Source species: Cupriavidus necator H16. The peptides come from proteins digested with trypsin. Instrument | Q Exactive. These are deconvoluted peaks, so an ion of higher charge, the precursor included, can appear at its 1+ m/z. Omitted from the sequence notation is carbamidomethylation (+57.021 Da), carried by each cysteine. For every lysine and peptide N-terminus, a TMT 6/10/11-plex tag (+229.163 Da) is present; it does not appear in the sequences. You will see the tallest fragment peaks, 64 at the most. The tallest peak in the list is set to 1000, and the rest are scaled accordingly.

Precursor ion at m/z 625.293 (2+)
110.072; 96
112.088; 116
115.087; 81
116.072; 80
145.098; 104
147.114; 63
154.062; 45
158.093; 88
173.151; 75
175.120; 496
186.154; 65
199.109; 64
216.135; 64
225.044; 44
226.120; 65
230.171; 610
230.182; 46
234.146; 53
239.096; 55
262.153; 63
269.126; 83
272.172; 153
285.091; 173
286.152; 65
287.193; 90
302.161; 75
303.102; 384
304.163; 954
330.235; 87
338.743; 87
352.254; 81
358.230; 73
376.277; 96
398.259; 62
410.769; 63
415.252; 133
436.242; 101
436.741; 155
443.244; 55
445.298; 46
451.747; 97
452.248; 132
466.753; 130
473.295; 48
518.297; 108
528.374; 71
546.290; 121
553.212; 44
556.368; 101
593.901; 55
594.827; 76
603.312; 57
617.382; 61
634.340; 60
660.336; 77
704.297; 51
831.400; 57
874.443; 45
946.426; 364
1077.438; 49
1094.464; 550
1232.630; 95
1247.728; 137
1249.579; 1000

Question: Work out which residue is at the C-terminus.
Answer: The residue is arginine (R).

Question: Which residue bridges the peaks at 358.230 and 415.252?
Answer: The interval measures 57.022 and matches glycine (G), residue mass 57.021.

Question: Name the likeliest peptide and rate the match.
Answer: GAGMGGGNDER [very strong]

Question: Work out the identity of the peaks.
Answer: 112.088 [Imm-R-NH3], 158.093 [y1-NH3], 175.120 [y1], 230.171 [intact tag], 286.152 [y2-H2O], 287.193 [b1], 304.163 [y2], 330.235 [a2], 358.230 [b2], 415.252 [b3], 518.297 [a4], 546.290 [b4], 603.312 [b5], 660.336 [b6], 704.297 [y7], 831.400 [b8], 946.426 [b9], 1249.579 [precursor]

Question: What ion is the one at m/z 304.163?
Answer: m/z 304.163 corresponds to y2, i.e. the last 2 residues (ER), charge 1+.